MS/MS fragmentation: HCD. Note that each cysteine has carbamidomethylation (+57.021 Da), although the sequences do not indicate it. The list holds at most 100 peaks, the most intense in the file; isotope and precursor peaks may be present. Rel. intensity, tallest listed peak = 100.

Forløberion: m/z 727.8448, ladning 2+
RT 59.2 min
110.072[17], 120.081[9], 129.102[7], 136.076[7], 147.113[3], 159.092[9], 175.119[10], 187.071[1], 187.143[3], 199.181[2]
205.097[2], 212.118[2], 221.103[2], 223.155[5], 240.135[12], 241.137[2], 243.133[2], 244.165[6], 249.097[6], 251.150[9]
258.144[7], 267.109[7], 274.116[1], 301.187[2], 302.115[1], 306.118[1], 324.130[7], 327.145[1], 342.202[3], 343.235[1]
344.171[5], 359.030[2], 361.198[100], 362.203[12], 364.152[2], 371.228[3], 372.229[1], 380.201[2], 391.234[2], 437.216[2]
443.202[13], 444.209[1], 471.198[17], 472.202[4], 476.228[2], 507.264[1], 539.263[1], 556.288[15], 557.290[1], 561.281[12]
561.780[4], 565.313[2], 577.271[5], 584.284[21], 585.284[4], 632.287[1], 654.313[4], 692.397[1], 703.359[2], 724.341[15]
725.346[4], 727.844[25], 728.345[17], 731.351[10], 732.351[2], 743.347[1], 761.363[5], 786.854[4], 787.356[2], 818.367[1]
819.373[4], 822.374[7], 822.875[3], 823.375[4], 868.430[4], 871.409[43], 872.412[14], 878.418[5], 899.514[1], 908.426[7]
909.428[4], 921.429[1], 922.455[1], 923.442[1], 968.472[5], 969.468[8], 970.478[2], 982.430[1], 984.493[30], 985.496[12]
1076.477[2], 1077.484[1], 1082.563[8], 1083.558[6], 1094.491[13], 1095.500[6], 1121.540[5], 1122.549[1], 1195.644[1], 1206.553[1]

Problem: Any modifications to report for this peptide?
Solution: None to report.

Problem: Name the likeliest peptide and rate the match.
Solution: FGEHLFFTDWR
ID confidence: high

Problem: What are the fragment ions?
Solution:
| m/z | ion |
|---|---|
| 175.119 | y1 +R |
| 361.198 | y2 +W |
| 476.228 | y3 +D |
| 577.271 | y4 +T |
| 724.341 | y5 +F |
| 871.409 | y6 +F |
| 984.493 | y7 +L |
| 561.281 | y8^2+ +H |
| 654.313 | y10^2+ +GE |
| 205.097 | b2 +FG |
| 471.198 | b4 +EH |
| 584.284 | b5 +L |
| 731.351 | b6 +F |
| 878.418 | b7 +F |
| 1094.491 | b9 +TD |
| 344.171 | y2-NH3 |
| 1076.477 | b9-H2O |
| 443.202 | a4 |
| 556.288 | a5 |
| 703.359 | a6 |
| 727.844 | parent^2+ |
| 187.071 | int. GE |
| 223.155 | int. HL-CO |
| 249.097 | int. EH-H2O |
| 251.150 | int. HL |
| 267.109 | int. EH |
| 274.116 | int. DW-CO |
| 302.115 | int. DW |
| 306.118 | int. GEH-H2O |
| 324.130 | int. GEH |
| 364.152 | int. FTD |
| 437.216 | int. GEHL |
| 110.072 | imm. H |
| 120.081 | imm. F |
| 159.092 | imm. W |
| 362.203 | y2 13C |
| 444.209 | a4 13C |
| 472.202 | b4 13C |
| 557.290 | a5 13C |
| 561.780 | y8^2+ 13C |
| 585.284 | b5 13C |
| 725.346 | y5 13C |
| 728.345 | parent^2+ 13C |
| 732.351 | b6 13C |
| 872.412 | y6 13C |
| 985.496 | y7 13C |
| 1077.484 | b9-H2O 13C |
| 1095.500 | b9 13C |